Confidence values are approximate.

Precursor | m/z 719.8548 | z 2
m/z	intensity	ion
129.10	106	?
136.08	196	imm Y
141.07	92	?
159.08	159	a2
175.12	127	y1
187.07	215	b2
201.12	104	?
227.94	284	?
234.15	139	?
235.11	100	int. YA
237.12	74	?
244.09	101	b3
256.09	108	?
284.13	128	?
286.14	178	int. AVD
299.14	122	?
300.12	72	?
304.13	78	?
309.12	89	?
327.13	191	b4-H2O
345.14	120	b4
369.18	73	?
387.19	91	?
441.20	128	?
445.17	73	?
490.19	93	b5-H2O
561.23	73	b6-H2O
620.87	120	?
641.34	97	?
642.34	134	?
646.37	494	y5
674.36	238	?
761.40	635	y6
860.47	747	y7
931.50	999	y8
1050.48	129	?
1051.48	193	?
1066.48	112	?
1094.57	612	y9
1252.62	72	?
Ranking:
1. ADGTYAVDMQVLR, 0.99
Mods: none
Elemental formula: C61H99N17O21S
Error: +2.0 ppm
Share of listed intensity explained: 64%
Cleavages seen: 8 of 12
Neutral mass: 1437.695 Da
Order taken from the database: A1-D2, M9-L12

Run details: The study covers Mus musculus and Heterocephalus glaber. The sample: extract: in-gel tryptic digest. Proteins were proteolysed with trypsin. The instrument in this experiment was Orbitrap Exploris 480; ions were fragmented by HCD.